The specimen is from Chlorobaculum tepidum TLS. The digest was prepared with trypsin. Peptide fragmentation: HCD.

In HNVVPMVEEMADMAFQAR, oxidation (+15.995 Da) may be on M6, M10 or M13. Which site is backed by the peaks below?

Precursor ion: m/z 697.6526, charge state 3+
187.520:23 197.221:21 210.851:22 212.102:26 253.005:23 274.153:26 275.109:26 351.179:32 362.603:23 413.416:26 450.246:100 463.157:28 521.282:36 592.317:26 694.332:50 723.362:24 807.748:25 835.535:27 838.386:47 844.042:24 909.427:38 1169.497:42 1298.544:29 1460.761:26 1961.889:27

b6 at 694.332, y10 at 1169.497 and y11 at 1298.544 can be matched with the modification on M6, but not with it on M10. Fits M6, not M13: b6 at 694.332, y7 at 838.386 and y10 at 1169.497. The site is M6, that is, HNVVPM[Oxidation]VEEMADMAFQAR.

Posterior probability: 0.99
Identified fragments: 521.282 y4, 592.317 y5 +A, 723.362 y6 +M, 838.386 y7 +D, 909.427 y8 +A, 1169.497 y10 +EM, 1298.544 y11 +E, 351.179 b3 +HNV, 450.246 b4 +V, 274.153 b5++ +P, 694.332 b6 +M[Oxidation]